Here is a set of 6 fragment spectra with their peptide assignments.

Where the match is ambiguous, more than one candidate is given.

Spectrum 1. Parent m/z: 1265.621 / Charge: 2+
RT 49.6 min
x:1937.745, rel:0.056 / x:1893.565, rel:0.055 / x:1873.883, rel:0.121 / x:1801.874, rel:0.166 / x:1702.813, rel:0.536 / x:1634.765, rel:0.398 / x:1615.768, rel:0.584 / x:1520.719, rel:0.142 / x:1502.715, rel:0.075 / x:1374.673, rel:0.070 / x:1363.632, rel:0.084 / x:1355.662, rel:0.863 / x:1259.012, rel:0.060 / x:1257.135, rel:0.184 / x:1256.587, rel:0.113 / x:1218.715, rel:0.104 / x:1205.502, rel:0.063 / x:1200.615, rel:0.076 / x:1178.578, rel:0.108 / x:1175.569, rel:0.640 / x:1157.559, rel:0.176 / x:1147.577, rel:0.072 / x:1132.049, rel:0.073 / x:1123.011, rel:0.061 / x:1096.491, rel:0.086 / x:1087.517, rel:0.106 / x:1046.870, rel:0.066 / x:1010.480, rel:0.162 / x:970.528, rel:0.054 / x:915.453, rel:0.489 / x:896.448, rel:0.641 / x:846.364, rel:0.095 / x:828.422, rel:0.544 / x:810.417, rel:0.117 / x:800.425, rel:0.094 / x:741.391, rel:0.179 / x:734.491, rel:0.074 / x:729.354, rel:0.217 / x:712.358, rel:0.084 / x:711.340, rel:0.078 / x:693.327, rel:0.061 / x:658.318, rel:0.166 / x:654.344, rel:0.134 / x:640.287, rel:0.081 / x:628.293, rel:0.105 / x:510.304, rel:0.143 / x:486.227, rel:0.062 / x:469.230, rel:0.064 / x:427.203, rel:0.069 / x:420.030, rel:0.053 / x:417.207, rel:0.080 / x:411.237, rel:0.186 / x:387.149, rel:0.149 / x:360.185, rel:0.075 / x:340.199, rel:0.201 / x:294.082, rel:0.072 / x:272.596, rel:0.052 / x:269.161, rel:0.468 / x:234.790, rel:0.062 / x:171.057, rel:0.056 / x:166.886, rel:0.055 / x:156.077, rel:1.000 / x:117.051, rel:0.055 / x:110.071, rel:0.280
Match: SSKGGPGSAVSPYPTFNPSSDVAALH (fairly confident, 90%)
Observed mass: 2529.227 Da
Assignments: 110.071: imm. H, 156.077: y1, 269.161: y2, 340.199: y3, 360.185: b4, 387.149: internal-PSSD, 411.237: y4, 417.207: b5, 510.304: y5, 628.293: b14-NH3^2+, 658.318: b8, 711.340: b9-H2O, 712.358: y7, 729.354: b9, 800.425: a10, 810.417: b10-H2O, 828.422: b10, 896.448: y9, 915.453: b11, 1010.480: y10, 1087.517: b23-NH3^2+, 1123.011: b24-NH3^2+, 1147.577: a13, 1157.559: y11, 1175.569: b13, 1178.578: y24^2+, 1256.587: parent-H2O^2+, 1355.662: y13, 1502.715: b16-H2O, 1520.719: b16, 1615.768: y15, 1634.765: b17, 1702.813: y16, 1801.874: y17

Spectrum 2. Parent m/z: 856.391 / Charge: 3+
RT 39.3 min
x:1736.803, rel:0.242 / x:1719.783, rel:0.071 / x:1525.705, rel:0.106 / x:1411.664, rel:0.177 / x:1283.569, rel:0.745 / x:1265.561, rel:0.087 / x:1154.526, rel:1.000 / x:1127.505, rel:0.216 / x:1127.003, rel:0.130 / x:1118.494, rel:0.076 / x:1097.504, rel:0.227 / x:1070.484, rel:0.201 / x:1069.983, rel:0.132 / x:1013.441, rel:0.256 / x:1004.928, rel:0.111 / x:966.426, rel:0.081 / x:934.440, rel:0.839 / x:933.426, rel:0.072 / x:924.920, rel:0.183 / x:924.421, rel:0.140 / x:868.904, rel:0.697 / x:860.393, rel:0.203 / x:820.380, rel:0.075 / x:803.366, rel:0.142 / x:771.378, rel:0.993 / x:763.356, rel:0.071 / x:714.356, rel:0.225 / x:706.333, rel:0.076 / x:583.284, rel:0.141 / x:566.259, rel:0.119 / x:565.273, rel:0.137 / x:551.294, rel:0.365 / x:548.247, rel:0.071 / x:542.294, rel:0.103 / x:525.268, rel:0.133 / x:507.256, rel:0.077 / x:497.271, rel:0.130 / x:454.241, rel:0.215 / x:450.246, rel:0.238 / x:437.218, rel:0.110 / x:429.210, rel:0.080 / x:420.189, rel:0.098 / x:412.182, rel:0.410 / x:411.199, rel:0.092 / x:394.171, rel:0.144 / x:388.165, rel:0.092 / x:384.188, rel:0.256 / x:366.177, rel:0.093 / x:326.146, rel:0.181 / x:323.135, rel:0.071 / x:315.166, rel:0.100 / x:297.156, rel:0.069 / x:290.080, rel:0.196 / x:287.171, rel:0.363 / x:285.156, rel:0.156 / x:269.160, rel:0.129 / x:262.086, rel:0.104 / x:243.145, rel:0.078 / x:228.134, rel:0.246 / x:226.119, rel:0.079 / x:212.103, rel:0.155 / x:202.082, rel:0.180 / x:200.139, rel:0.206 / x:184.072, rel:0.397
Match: GSGLNLC(cam)EPNNKEGYYGYTGAFR (confident, 99%)
Observed mass: 2566.151 Da
Assignments: 184.072: b3-H2O, 200.139: internal-LN-CO, 202.082: b3, 212.103: internal-PN, 228.134: internal-LN, 243.145: internal-NK, 262.086: internal-C(cam)E-CO, 285.156: internal-GLN, 287.171: a4, 290.080: internal-C(cam)E, 297.156: b4-H2O, 315.166: b4, 326.146: internal-PNN, 388.165: internal-NLC(cam), 411.199: b5-H2O, 412.182: b5-NH3, 429.210: b5, 450.246: y4, 454.241: internal-PNNK, 525.268: b6-NH3, 542.294: b6, 551.294: y5, 583.284: internal-PNNKE, 706.333: y12^2+, 714.356: y6, 763.356: y13^2+, 771.378: y7, 820.380: y14^2+, 860.393: y15-NH3^2+, 868.904: y15^2+, 924.421: y16-H2O^2+, 924.920: y16-NH3^2+, 933.426: y16^2+, 934.440: y8, 1004.928: y17-NH3^2+, 1013.441: y17^2+, 1069.983: y18^2+, 1070.484: y18^2+ isotope, 1097.504: y9, 1118.494: y19-NH3^2+, 1127.003: y19^2+, 1127.505: y19^2+ isotope, 1154.526: y10, 1265.561: y11-H2O, 1283.569: y11, 1411.664: y12, 1525.705: y13, 1719.783: y15-NH3, 1736.803: y15

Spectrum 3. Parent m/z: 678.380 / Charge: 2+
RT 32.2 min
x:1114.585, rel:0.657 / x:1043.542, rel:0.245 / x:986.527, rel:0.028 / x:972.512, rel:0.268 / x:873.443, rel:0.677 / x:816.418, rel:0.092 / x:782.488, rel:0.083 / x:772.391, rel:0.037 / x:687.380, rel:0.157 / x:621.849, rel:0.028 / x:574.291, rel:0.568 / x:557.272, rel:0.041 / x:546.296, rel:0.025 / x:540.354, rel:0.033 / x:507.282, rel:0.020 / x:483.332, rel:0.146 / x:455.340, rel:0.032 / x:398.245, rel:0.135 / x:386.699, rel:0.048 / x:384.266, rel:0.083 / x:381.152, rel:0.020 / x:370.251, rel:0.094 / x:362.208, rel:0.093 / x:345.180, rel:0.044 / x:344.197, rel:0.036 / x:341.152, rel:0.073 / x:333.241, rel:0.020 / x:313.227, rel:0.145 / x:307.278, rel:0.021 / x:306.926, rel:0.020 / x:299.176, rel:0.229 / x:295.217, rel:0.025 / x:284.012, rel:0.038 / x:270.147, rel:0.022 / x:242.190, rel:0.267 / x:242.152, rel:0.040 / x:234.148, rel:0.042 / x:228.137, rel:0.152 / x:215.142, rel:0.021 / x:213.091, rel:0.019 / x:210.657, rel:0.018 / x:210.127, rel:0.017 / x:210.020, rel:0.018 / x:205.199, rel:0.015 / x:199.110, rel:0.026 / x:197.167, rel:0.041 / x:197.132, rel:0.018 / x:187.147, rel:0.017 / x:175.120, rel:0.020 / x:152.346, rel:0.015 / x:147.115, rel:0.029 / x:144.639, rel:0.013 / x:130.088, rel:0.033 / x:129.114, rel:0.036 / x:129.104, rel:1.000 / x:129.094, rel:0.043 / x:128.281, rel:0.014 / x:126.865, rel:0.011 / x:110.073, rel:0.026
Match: LKAAVGELPDQSK (fairly confident, 90%)
Observed mass: 1354.745 Da
Assignments: 129.104: y1-H2O, 130.088: y1-NH3, 147.115: y1, 213.091: internal-PD, 228.137: internal-AVG, 234.148: y2, 242.152: internal-AAV, 242.190: b2, 295.217: b3-H2O, 299.176: internal-AAVG, 313.227: b3, 341.152: internal-PDQ, 344.197: y3-H2O, 345.180: y3-NH3, 362.208: y3, 370.251: internal-KAAV, 384.266: b4, 455.340: a5, 483.332: b5, 540.354: b6, 574.291: y5, 621.849: y12^2+, 687.380: y6, 782.488: b8, 816.418: y7, 873.443: y8, 972.512: y9, 1043.542: y10, 1114.585: y11

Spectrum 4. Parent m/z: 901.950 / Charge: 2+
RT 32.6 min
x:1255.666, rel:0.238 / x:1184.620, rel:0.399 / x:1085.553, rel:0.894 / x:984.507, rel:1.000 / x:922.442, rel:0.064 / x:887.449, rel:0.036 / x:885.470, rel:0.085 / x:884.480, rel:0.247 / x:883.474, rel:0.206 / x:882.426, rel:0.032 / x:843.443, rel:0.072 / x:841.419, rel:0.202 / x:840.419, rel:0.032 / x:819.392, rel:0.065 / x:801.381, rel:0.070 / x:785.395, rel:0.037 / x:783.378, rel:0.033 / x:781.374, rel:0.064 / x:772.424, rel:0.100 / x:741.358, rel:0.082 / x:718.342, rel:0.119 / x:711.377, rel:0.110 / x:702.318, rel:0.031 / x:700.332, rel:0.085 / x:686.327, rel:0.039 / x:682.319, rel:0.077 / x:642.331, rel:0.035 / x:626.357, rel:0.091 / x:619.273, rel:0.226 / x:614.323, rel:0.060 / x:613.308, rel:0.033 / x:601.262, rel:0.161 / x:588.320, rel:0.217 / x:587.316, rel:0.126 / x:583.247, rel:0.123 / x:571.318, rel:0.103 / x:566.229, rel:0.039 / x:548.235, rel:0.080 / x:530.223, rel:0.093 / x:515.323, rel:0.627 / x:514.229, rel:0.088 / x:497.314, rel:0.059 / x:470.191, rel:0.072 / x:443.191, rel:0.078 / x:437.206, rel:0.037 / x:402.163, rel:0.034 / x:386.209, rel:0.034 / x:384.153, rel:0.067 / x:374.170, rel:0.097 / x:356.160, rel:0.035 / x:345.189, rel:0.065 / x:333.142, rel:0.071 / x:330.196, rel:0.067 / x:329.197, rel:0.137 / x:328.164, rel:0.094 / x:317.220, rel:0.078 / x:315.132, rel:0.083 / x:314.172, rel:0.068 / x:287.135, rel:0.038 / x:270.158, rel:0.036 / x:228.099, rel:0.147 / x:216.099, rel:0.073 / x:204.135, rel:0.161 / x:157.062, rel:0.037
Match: SSASSQAVTPDEQPTLGK (confident, 99%)
Observed mass: 1801.885 Da
Assignments: 157.062: b2-H2O, 204.135: y2, 216.099: internal-SQ, 228.099: b3-H2O, 287.135: internal-SQA, 315.132: b4-H2O, 317.220: y3, 333.142: b4, 374.170: internal-ASSQ, 386.209: internal-SQAV, 402.163: b5-H2O, 470.191: internal-PDEQ, 497.314: y5-H2O, 515.323: y5, 530.223: b6-H2O, 548.235: b6, 601.262: b7-H2O, 619.273: b7, 626.357: y6-NH3, 700.332: b8-H2O, 718.342: b8, 772.424: y7, 801.381: b9-H2O, 819.392: b9, 887.449: y8, 984.507: y9, 1085.553: y10, 1184.620: y11, 1255.666: y12

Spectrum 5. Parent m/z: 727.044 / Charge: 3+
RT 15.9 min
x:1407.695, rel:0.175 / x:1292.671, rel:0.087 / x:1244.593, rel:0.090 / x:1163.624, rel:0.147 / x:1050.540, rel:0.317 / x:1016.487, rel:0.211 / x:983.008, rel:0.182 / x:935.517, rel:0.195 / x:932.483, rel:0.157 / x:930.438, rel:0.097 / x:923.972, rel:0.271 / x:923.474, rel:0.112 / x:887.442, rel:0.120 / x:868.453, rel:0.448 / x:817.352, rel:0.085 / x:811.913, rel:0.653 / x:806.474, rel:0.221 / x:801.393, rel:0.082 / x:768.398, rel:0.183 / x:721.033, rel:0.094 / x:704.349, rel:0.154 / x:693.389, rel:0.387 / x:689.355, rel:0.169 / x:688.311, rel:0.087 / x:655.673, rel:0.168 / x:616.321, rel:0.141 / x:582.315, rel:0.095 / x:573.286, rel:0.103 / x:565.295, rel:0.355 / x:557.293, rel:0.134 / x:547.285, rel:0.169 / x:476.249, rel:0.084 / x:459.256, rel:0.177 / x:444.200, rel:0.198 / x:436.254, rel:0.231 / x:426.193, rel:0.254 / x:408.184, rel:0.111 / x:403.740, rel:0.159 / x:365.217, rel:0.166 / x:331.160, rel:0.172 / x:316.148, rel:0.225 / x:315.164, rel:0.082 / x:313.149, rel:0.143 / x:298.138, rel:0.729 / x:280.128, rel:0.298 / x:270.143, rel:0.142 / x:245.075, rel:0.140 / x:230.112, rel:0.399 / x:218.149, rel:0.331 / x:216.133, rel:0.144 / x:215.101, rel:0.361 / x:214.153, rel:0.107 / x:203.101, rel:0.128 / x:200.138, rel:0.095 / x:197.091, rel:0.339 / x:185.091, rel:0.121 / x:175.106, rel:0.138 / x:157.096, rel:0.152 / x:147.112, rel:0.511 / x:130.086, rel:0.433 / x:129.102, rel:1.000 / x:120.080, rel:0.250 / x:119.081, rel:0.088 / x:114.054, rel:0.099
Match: (ac)-ATTQISKDELDELKEAFAK (confident, 99%)
Observed mass: 2178.110 Da
Assignments: 114.054: b1, 120.080: imm. F, 129.102: y1-H2O, 130.086: y1-NH3, 147.112: y1, 175.106: internal-TT-CO, 185.091: internal-TT-H2O, 197.091: b2-H2O, 200.138: y2-H2O, 203.101: internal-TT, 215.101: b2, 216.133: internal-SK, 218.149: y2, 230.112: internal-TQ, 245.075: internal-DE, 298.138: b3-H2O, 313.149: internal-TTQ-H2O, 316.148: b3, 331.160: internal-TTQ, 365.217: y3, 403.740: y7^2+, 426.193: b4-H2O, 436.254: y4, 459.256: y8-H2O^2+, 476.249: internal-KEAF, 547.285: y5-H2O, 557.293: b5, 565.295: y5, 582.315: y10^2+, 655.673: y17^3+, 689.355: y18^3+, 693.389: y6, 704.349: y12^2+, 721.033: parent-H2O^3+, 768.398: y13^2+, 806.474: y7, 811.913: y14^2+, 868.453: y15^2+, 887.442: b8, 923.474: y16-H2O^2+, 923.972: y16-NH3^2+, 932.483: y16^2+, 935.517: y8, 983.008: y17^2+, 1016.487: b9, 1050.540: y9, 1163.624: y10, 1244.593: b11, 1292.671: y11, 1407.695: y12

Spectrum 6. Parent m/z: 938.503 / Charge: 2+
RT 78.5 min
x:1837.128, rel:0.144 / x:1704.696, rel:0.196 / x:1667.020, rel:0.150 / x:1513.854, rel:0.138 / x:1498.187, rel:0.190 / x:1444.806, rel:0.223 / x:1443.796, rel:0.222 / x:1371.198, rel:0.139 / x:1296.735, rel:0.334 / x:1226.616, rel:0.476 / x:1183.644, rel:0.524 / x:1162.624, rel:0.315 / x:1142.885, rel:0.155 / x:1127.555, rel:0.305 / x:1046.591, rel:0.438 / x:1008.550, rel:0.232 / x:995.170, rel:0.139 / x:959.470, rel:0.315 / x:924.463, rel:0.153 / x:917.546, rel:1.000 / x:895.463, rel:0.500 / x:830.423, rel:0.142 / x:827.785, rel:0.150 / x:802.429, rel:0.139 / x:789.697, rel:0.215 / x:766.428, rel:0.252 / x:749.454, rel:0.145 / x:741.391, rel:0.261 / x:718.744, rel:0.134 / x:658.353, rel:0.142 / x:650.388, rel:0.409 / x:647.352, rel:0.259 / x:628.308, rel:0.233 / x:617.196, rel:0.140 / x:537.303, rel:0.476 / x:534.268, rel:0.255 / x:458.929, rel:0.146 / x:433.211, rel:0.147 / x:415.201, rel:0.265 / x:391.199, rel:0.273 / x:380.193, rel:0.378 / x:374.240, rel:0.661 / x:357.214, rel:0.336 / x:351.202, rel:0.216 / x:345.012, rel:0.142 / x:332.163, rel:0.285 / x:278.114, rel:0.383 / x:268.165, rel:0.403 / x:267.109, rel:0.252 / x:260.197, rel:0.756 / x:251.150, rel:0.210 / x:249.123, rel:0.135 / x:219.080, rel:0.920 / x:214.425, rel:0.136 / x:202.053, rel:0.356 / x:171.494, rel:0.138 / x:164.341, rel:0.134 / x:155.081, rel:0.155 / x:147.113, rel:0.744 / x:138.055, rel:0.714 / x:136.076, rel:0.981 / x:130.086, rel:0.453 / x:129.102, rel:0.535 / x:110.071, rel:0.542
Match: AM(ox)LTFLHEPAVLYNLK (confident, 99%)
Observed mass: 1874.991 Da
Assignments: 110.071: imm. H, 129.102: y1-H2O, 130.086: y1-NH3, 136.076: imm. Y, 147.113: y1, 155.081: b2-CH4SO, 219.080: b2, 249.123: internal-TF, 251.150: internal-LH, 260.197: y2, 267.109: internal-HE, 268.165: b3-CH4SO, 278.114: internal-YN, 332.163: b3, 357.214: y3-NH3, 374.240: y3, 380.193: internal-LHE, 391.199: internal-LYN, 415.201: b4-H2O, 433.211: b4, 537.303: y4, 650.388: y5, 658.353: internal-PAVLYN, 749.454: y6, 766.428: b7-CH4SO, 802.429: a7, 830.423: b7, 895.463: b8-CH4SO, 917.546: y8, 959.470: b8, 1046.591: y9, 1127.555: b10, 1162.624: b11-CH4SO, 1183.644: y10, 1226.616: b11, 1296.735: y11, 1443.796: y12, 1444.806: y12 isotope

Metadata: Sample organism: Homo sapiens. Spectra were acquired by HCD fragmentation.